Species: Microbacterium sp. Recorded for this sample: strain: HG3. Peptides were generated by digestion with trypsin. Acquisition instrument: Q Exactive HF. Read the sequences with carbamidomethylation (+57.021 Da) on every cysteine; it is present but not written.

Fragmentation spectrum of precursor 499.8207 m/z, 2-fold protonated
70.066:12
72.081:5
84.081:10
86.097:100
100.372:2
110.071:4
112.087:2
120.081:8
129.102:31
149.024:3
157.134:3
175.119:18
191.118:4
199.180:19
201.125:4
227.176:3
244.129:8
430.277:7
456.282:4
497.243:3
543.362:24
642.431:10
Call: LDKVIALAR [99%]
Chemical formula: C45H83N13O12
Theoretical neutral mass: 997.6284 Da
Matched intensity: 68%
Bonds covered: 4 of 8
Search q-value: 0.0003
Precursor neutral mass: 997.627 Da
Stretches of unproven order: L1-K3, A6-A8
Interpreted peaks: V immonium = 72.081, K-NH3 immonium = 84.081, L/I immonium = 86.097, R-NH3 immonium = 112.087, y1 = 175.119, a2 = 201.125, int(DK) = 244.129, y4 = 430.277, b4 = 456.282, y5 = 543.362, y6 = 642.431